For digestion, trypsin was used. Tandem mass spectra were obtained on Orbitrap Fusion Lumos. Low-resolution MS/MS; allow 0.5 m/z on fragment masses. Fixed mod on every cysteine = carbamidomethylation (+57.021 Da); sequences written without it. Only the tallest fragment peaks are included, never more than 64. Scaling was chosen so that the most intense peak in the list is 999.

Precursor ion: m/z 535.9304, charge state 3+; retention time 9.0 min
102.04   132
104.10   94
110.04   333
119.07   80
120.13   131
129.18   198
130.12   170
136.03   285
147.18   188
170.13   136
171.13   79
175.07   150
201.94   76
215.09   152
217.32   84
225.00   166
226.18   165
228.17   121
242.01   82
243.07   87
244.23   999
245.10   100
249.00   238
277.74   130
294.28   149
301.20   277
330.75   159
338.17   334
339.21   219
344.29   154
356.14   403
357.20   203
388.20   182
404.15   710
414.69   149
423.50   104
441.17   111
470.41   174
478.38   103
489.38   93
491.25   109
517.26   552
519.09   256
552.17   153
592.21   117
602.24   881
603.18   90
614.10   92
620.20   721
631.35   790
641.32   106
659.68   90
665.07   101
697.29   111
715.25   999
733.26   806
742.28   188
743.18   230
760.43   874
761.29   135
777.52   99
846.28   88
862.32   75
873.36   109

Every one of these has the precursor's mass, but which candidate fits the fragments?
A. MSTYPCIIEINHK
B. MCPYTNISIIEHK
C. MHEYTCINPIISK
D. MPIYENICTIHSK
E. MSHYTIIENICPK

E
The number of matched b and y ions is 1 for A, 2 for B, 1 for C, 2 for D and 14 for E.

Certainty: 0.99
Ions assigned:
110.04  imm. H
136.03  imm. Y
147.18  y(1)+
244.23  y(2)+
338.17  b(3)-H2O+
356.14  b(3)+
404.15  y(3)+
414.69  b(7)-H2O++
517.26  y(4)+
592.21  a(5)+
602.24  b(10)++ or b(5)-H2O+
620.20  b(5)+
631.35  y(5)+
733.26  b(6)+
760.43  y(6)+
761.29  y(6)+ iso1
873.36  y(7)+